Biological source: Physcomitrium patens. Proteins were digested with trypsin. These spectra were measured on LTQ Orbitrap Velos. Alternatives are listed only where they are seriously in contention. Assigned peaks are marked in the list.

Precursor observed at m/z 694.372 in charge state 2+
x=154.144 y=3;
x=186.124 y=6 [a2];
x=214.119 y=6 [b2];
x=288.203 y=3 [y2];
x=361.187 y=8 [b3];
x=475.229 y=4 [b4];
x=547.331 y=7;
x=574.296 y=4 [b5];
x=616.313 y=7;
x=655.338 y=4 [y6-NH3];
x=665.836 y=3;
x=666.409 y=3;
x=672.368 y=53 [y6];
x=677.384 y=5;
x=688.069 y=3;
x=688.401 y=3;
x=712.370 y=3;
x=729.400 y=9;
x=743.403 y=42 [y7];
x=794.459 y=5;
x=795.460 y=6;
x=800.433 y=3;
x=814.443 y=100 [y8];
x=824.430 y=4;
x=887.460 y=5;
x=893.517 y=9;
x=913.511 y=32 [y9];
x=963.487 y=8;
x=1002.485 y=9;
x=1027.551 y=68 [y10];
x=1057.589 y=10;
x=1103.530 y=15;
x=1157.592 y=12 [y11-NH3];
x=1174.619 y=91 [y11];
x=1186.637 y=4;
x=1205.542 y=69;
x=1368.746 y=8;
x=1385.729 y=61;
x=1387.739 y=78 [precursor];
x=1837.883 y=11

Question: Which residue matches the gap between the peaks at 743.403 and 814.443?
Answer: That is a gap of 71.040, so it matches alanine (A) (residue mass 71.037).

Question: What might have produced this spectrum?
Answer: NVFNVAAPGTEIR (near certain)